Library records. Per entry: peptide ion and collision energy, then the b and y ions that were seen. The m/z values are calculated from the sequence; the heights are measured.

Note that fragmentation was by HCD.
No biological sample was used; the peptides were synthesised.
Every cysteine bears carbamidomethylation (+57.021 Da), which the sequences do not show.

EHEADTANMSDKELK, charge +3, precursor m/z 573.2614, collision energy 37
[147.11, 538] = y1+,
[259.17, 12] = y4++,
[260.20, 565] = y2+,
[267.11, 979] = b2+,
[316.68, 11] = y5++,
[342.14, 54] = b6++,
[360.20, 92] = y6++,
[377.65, 12] = b7++,
[389.24, 192] = y3+,
[396.15, 537] = b3+,
[425.72, 109] = y7++,
[467.19, 150] = b4+,
[482.74, 56] = y8++,
[517.33, 338] = y4+,
[518.26, 27] = y9++,
[568.78, 57] = y10++,
[582.22, 365] = b5+,
[601.22, 48] = b11++,
[626.30, 23] = y11++,
[632.36, 266] = y5+,
[661.82, 21] = y12++,
[683.26, 449] = b6+,
[719.39, 1000] = y6+,
[726.34, 89] = y13++,
[754.30, 295] = b7+,
[868.34, 219] = b8+,
[964.48, 349] = y8+,
[1035.51, 104] = y9+,
[1136.56, 19] = y10+,
[1201.44, 20] = b11+,
[1251.59, 16] = y11+

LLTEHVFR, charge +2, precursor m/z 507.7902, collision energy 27
[175.12, 99] = y1+,
[227.18, 292] = b2+,
[279.66, 116] = y4++,
[322.19, 92] = y2+,
[328.22, 67] = b3+,
[344.18, 44] = y5++,
[394.71, 606] = y6++,
[421.26, 113] = y3+,
[451.25, 406] = y7++,
[457.27, 8] = b4+,
[558.31, 279] = y4+,
[594.32, 36] = b5+,
[687.36, 201] = y5+,
[693.39, 33] = b6+,
[788.40, 1000] = y6+,
[840.46, 20] = b7+,
[901.49, 92] = y7+

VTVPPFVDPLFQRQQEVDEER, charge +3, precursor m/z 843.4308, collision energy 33
[175.12, 65] = y1+,
[201.12, 42] = b2+,
[304.16, 101] = y2+,
[433.20, 125] = y3+,
[548.23, 13] = y4+,
[594.78, 6] = y9++,
[641.37, 17] = b6+,
[647.30, 30] = y5+,
[658.81, 10] = y10++,
[732.35, 18] = y11++,
[776.34, 8] = y6+,
[788.89, 11] = y12++,
[837.42, 1000] = y13++,
[894.93, 98] = y14++,
[904.40, 10] = y7+,
[944.46, 99] = y15++,
[1018.00, 116] = y16++,
[1032.46, 15] = y8+,
[1066.52, 212] = y17++,
[1115.05, 153] = y18++,
[1164.58, 9] = y19++,
[1188.56, 5] = y9+,
[1673.82, 7] = y13+

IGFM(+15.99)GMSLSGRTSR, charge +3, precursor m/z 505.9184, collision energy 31
[171.11, 75] = b2+,
[175.12, 158] = y1+,
[318.18, 62] = b3+,
[332.18, 17] = y6++,
[388.72, 17] = y7++,
[432.24, 110] = y8++,
[497.76, 104] = y9++,
[519.30, 20] = y4+,
[526.27, 1000] = y10++,
[599.79, 574] = y11++,
[627.80, 51] = b12++,
[673.32, 181] = y12++,
[701.83, 997] = y13++

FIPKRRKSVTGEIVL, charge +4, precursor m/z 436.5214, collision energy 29
[132.10, 318] = y1+,
[231.17, 34] = y2+,
[261.16, 25] = b2+,
[467.28, 52] = b12+++,
[504.97, 21] = b13+++,
[507.32, 10] = b8++,
[556.86, 7] = b9++,
[607.38, 5] = b10++,
[635.89, 23] = b11++,
[700.41, 1000] = b12++,
[756.95, 342] = b13++

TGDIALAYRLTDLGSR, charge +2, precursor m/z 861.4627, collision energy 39
[159.08, 84] = b2+,
[175.12, 316] = y1+,
[262.15, 19] = y2+,
[274.10, 720] = b3+,
[319.17, 73] = y3+,
[387.19, 88] = b4+,
[432.26, 1000] = y4+,
[458.22, 153] = b5+,
[540.79, 19] = y9++,
[547.28, 33] = y5+,
[571.31, 49] = b6+,
[576.31, 19] = y10++,
[632.85, 15] = y11++,
[642.35, 31] = b7+,
[648.33, 66] = y6+,
[668.37, 27] = y12++,
[724.91, 277] = y13++,
[761.42, 114] = y7+,
[782.43, 13] = y14++,
[961.51, 39] = b9+,
[1074.59, 21] = b10+,
[1080.58, 11] = y9+,
[1151.62, 12] = y10+,
[1175.64, 14] = b11+,
[1290.67, 250] = b12+,
[1547.81, 14] = b15+

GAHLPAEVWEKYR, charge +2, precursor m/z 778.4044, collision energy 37
[175.12, 97] = y1+,
[266.12, 1000] = b3+,
[338.18, 14] = y2+,
[379.21, 80] = b4+,
[466.28, 79] = y3+,
[589.30, 17] = y9++,
[595.32, 24] = y4+,
[714.38, 8] = y11++,
[781.40, 33] = y5+,
[880.47, 72] = y6+,
[1009.51, 23] = y7+,
[1080.55, 39] = y8+,
[1177.60, 828] = y9+,
[1290.68, 85] = y10+

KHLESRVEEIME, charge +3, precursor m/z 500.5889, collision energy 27
[148.06, 560] = y1+,
[266.16, 22] = b2+,
[279.10, 132] = y2+,
[379.25, 12] = b3+,
[490.27, 21] = b8++,
[554.79, 450] = b9++,
[611.33, 1000] = b10++,
[676.85, 376] = b11++,
[1108.57, 37] = b9+,
[1221.66, 17] = b10+

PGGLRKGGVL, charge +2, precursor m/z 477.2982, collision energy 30
[132.10, 131] = y1+,
[155.08, 93] = b2+,
[212.10, 51] = b3+,
[231.17, 34] = y2+,
[305.20, 12] = b6++,
[325.19, 18] = b4+,
[333.71, 38] = b7++,
[362.22, 93] = b8++,
[400.26, 82] = y8++,
[411.75, 1000] = b9++,
[428.77, 268] = y9++,
[473.31, 36] = y5+,
[481.29, 46] = b5+,
[609.38, 54] = b6+,
[629.41, 55] = y6+,
[666.40, 31] = b7+,
[723.43, 103] = b8+,
[742.49, 23] = y7+,
[799.51, 194] = y8+,
[822.49, 138] = b9+,
[856.54, 726] = y9+

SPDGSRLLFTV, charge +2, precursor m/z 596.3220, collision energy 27
[118.09, 137] = y1+,
[185.09, 188] = b2+,
[219.13, 816] = y2+,
[300.12, 110] = b3+,
[366.20, 140] = y3+,
[413.72, 202] = b8++,
[487.26, 267] = b9++,
[537.78, 364] = b10++,
[552.81, 257] = y10++,
[600.27, 55] = b6+,
[713.36, 141] = b7+,
[748.47, 41] = y6+,
[826.44, 709] = b8+,
[835.50, 74] = y7+,
[892.53, 238] = y8+,
[973.51, 1000] = b9+,
[1007.55, 454] = y9+,
[1074.56, 199] = b10+

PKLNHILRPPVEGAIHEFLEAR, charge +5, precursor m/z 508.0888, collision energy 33
[175.12, 346] = y1+,
[226.15, 155] = b2+,
[246.16, 577] = y2+,
[295.67, 286] = b5++,
[352.22, 164] = b6++,
[357.23, 113] = b9+++,
[375.20, 298] = y3+,
[451.23, 480] = y7++,
[484.62, 118] = b13+++,
[488.28, 527] = y4+,
[571.80, 150] = y10++,
[574.31, 352] = y15+++,
[590.34, 317] = b5+,
[591.68, 95] = b16+++,
[612.00, 804] = y16+++,
[634.70, 92] = b17+++,
[635.35, 1000] = y5+,
[649.70, 359] = y17+++,
[695.38, 108] = y18+++,
[726.43, 275] = b13++,
[733.40, 178] = y19+++,
[761.95, 713] = b14++,
[764.39, 697] = y6+,
[782.91, 143] = y14++,
[818.49, 232] = b15++,
[901.45, 161] = y7+,
[917.50, 95] = y16++

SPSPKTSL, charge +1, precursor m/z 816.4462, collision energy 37
[185.09, 701] = b2+,
[272.12, 218] = b3+,
[369.18, 98] = b4+,
[448.28, 254] = y4+,
[545.33, 1000] = y5+,
[598.32, 212] = b6+

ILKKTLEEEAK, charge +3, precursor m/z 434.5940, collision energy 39
[147.11, 1000] = y1+,
[218.15, 703] = y2+,
[227.18, 52] = b2+,
[242.19, 176] = b4++,
[347.19, 173] = y3+,
[474.26, 135] = y8++,
[476.24, 346] = y4+,
[538.30, 153] = y9++,
[584.41, 52] = b5+,
[605.28, 394] = y5+,
[718.36, 383] = y6+,
[819.41, 817] = y7+,
[947.50, 686] = y8+,
[1075.60, 43] = y9+

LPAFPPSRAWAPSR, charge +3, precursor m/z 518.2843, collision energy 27
[175.12, 16] = y1+,
[211.14, 82] = b2+,
[282.18, 79] = b3+,
[429.25, 67] = b4+,
[430.24, 19] = y4+,
[514.28, 64] = y9++,
[562.80, 1000] = y10++,
[636.34, 435] = y11++,
[646.35, 43] = b12++,
[671.85, 675] = y12++,
[720.38, 306] = y13++,
[937.53, 20] = b9+